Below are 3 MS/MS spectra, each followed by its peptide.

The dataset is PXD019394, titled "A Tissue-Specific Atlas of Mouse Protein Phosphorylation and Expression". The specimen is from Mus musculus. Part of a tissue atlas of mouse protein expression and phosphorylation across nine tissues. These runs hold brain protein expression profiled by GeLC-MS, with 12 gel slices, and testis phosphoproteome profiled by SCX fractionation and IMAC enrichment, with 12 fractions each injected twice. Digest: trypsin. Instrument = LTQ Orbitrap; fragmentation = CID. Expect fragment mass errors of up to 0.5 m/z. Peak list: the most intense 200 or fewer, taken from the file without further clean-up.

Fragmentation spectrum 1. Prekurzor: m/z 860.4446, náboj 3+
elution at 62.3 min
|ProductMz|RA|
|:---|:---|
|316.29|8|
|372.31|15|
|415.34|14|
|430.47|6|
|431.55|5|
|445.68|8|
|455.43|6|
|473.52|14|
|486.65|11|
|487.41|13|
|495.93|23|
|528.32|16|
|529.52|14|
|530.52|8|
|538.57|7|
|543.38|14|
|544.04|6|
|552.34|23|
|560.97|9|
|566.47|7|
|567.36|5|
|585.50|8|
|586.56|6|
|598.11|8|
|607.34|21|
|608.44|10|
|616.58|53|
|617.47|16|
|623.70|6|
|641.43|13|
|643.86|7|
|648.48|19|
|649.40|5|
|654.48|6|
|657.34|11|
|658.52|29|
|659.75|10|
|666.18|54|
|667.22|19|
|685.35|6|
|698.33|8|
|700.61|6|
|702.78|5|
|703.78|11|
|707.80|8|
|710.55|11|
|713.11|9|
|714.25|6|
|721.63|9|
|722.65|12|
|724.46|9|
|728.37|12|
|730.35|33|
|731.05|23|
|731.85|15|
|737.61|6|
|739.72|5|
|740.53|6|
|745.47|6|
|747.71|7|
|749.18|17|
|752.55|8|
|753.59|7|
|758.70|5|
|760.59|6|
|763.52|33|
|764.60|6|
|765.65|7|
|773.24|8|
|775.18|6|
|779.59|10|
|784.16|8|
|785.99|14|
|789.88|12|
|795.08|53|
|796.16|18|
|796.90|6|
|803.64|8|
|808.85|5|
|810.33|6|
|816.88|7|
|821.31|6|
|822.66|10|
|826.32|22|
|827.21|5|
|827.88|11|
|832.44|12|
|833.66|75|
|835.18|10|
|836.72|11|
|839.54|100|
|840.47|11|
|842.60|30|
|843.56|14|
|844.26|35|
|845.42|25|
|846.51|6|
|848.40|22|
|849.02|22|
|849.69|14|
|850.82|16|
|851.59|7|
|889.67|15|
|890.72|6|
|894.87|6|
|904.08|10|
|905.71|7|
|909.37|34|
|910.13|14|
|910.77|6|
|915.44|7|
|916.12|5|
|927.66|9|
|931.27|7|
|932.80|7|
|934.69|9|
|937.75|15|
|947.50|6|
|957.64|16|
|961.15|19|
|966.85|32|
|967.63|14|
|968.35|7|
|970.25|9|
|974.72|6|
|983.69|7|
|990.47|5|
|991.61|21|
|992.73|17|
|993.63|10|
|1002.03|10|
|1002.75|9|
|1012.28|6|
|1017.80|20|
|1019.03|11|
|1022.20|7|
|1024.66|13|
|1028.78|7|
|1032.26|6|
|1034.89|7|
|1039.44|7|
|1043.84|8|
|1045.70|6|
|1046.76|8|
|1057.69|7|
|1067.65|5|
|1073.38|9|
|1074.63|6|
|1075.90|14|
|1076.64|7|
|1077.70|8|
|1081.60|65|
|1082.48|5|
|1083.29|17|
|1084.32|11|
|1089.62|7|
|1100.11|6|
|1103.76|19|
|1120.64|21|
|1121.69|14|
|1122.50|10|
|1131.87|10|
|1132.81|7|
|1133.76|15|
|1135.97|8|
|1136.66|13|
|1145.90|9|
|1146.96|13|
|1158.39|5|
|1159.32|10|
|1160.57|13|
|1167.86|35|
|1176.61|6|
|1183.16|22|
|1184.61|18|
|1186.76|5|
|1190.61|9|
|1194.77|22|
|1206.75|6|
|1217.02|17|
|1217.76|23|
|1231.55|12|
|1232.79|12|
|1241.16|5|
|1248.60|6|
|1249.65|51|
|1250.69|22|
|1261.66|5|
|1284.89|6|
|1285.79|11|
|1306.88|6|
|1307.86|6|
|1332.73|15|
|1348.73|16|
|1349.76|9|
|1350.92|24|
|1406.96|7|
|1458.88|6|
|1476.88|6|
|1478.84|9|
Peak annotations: 495.93 b8++, 566.47 b5, 616.58 b10++, 648.48 y6, 649.40 y6 isotope, 666.18 b11++, 730.35 b12++, 752.55 b6, 763.52 y7, 764.60 y7 isotope, 795.08 b13++, 909.37 b15++, 966.85 b16++, 990.47 b8, 991.61 y9, 992.73 y9 isotope, 1002.03 b17++, 1103.76 b9, 1120.64 y10, 1121.69 y10 isotope, 1167.86 b20++, 1217.02 b21++, 1231.55 b10 or y11-H2O, 1249.65 y11, 1250.69 y11 isotope, 1348.73 y12, 1349.76 y12 isotope
Proposed peptide: RPIAQWHTLQVEEEVDAM(+15.99)LAVK (secure)
Mods: oxidation on M18 | Error: -3.6 ppm | Matched intensity: 24% | Bond coverage: 13 of 21 | From protein: Synaptotagmin-1 (Syt1, P46096)

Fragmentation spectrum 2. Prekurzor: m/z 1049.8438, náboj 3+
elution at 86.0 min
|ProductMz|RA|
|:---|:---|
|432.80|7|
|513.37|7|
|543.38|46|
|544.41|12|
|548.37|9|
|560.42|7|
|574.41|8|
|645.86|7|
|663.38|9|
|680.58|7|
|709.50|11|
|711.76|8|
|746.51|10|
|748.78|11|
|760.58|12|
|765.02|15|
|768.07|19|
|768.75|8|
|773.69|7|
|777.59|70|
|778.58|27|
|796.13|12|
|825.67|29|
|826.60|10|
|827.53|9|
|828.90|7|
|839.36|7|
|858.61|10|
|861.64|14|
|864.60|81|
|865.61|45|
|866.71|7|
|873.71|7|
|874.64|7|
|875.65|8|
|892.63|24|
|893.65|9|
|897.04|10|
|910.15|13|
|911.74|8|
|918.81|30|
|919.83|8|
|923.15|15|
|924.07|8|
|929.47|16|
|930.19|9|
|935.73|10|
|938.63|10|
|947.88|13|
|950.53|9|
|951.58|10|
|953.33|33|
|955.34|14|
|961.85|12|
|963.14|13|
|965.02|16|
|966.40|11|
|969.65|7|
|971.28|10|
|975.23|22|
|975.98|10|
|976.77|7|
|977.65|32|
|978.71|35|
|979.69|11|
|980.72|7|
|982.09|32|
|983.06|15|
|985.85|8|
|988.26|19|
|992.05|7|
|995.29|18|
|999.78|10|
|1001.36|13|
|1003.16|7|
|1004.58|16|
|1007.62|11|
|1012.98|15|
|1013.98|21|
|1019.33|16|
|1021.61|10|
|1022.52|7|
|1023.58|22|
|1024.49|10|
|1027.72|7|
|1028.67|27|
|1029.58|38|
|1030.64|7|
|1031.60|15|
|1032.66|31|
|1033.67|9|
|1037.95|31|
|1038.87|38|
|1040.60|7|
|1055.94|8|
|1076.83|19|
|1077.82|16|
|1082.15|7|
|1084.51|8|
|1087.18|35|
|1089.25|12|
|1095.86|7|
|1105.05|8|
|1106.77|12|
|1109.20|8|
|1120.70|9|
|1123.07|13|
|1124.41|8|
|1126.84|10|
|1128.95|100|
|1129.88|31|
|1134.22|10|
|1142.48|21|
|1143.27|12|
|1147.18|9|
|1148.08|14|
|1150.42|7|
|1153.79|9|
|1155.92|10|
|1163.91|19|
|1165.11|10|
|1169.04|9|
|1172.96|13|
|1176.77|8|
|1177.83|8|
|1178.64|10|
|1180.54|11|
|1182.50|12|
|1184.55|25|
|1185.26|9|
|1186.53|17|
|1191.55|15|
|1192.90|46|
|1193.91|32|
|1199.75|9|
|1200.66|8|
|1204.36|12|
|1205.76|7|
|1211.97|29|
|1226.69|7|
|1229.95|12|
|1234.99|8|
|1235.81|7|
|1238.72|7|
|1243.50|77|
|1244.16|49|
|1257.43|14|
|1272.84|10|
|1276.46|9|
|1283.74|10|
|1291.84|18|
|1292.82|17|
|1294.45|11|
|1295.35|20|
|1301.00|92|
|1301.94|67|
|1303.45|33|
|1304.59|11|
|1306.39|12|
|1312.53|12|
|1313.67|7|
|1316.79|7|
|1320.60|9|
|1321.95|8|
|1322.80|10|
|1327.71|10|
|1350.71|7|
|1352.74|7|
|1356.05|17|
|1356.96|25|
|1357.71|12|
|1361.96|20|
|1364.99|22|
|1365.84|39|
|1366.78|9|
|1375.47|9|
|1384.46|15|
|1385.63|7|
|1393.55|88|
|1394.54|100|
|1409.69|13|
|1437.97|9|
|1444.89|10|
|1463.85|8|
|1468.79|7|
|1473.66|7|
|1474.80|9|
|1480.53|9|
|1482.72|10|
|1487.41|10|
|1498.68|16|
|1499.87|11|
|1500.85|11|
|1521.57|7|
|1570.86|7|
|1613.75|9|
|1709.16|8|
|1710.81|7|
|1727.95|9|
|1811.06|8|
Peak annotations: 432.80 y8++, 543.38 y5, 544.41 y5 isotope, 548.37 b6, 663.38 b7, 680.58 y6, 768.07 y14++, 777.59 y7, 778.58 y7 isotope, 825.67 y15++, 864.60 y8, 865.61 y8 isotope, 918.81 y16++, 975.23 y17++, 977.65 y9, 982.09 y26+++, 1027.72 b18-H2O++, 1076.83 y10, 1077.82 y10 isotope, 1128.95 y19++, 1191.55 y11, 1192.90 y20++, 1243.50 y21++, 1301.00 y22++, 1303.45 b23++, 1312.53 b12, 1313.67 b12 isotope, 1320.60 y12, 1364.99 y23++, 1393.55 y24++, 1487.41 b27++, 1498.68 b13, 1499.87 b13 isotope, 1613.75 b14
Proposed peptide: FGSAGQDTQFC(+57.02)LWDLTEDVLSPHPSLAR (probable)
Mods: carbamidomethylation on C11 | Error: +10.4 ppm | Matched intensity: 32% | Bond coverage: 20 of 27 | From protein: Dystrophia myotonica WD repeat-containing protein (Dmwd, Q08274)

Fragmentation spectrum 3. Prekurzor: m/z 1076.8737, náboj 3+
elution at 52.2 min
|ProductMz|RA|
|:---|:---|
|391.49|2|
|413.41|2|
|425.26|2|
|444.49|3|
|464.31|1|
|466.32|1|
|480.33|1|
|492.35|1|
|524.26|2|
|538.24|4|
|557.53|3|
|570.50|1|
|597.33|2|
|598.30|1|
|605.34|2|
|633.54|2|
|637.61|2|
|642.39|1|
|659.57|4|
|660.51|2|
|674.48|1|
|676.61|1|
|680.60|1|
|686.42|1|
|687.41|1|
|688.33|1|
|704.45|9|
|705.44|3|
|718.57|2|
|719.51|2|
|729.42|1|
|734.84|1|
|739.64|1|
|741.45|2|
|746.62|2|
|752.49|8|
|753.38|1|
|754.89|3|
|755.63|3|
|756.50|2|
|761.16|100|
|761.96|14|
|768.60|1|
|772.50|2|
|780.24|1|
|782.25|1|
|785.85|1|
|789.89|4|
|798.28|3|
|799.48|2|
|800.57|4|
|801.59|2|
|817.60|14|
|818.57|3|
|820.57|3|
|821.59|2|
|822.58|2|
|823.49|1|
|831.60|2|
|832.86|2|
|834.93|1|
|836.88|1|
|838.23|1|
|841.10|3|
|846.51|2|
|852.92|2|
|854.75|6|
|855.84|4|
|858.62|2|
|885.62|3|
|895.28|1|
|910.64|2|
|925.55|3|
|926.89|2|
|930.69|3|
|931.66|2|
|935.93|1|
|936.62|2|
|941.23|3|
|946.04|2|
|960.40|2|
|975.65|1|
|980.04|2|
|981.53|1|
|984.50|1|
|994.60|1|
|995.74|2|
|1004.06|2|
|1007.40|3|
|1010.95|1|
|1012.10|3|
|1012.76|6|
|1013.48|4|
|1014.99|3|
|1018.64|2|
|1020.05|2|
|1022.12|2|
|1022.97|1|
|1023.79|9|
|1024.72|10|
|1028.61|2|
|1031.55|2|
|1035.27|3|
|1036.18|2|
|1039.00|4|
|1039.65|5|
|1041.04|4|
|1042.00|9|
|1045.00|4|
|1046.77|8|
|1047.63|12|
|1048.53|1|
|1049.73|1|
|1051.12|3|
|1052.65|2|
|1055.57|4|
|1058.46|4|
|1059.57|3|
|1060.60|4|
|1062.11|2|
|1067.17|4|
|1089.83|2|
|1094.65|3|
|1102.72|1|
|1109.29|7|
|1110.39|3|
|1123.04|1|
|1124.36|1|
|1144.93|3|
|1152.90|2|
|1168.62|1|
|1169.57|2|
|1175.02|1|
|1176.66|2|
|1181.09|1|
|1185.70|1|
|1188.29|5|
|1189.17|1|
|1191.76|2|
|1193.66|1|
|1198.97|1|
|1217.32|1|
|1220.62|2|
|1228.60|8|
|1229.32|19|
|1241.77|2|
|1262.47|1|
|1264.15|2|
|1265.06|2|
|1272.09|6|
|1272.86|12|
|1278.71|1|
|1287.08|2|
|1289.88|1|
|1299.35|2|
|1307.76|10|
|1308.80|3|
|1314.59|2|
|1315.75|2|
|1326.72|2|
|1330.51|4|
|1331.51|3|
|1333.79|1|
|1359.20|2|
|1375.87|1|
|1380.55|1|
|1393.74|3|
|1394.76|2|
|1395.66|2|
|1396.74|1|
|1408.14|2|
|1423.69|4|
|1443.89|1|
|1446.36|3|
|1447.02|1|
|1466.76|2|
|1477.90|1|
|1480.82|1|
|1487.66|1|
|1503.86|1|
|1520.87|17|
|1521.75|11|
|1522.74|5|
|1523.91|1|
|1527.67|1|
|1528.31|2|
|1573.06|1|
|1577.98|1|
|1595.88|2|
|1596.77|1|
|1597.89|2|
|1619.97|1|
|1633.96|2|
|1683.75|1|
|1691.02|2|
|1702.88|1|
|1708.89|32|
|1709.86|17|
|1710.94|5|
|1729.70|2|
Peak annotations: 761.16 y14++, 817.60 y15++, 925.55 y8, 1012.76 b11, 1039.65 y9, 1042.00 y30-H2O+++, 1060.60 y19++, 1109.29 y20++, 1152.90 b23++, 1188.29 b24++, 1228.60 y23++, 1307.76 y25++, 1326.72 y12, 1423.69 y13, 1446.36 b29++, 1520.87 y14, 1521.75 y14 isotope, 1708.89 b17, 1709.86 b17 isotope
Proposed peptide: SVVESIASPAAPNKEDIPPSAENANSTTLYR (secure)
Mods: none | Error: +1.4 ppm | Matched intensity: 37% | Bond coverage: 12 of 30 | From protein: Serine/threonine-protein kinase PAK 3 (Pak3, Q61036)